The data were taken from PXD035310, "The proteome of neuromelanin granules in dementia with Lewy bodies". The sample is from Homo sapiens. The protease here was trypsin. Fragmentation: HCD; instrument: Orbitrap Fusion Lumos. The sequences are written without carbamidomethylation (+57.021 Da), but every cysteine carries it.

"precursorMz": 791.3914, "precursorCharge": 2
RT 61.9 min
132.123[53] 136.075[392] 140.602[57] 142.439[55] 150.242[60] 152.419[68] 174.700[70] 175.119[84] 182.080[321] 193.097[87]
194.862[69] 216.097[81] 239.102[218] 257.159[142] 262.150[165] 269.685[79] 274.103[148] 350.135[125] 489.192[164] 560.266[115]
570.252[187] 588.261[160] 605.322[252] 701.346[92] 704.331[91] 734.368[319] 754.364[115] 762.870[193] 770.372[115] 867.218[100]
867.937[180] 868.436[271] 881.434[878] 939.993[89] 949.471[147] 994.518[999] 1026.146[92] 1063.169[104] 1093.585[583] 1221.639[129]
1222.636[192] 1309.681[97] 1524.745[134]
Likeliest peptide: SGESQVLFETEISR
ID confidence: 99%
Molecular formula: C67H108N18O26; Precursor error: +0.0 ppm; Explained intensity: 56%; Backbone bonds with an ion: 9 of 13; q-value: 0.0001; Protein match: Heat shock 70 kDa protein 13 (HSPA13, P48723); Species: Homo sapiens; Neutral mass: 1580.768 Da
Annotated peaks: 994.518 y8, 881.434 y7, 1093.585 y9, 734.368 y6, 605.322 y5, 1222.636 y10 M+1, 570.252 b6-H2O, 262.150 y2, 489.192 b5, 588.261 b6, 274.103 b3, 1221.639 y10, 560.266 a6, 701.346 b7, 175.119 y1, 216.097 int SQ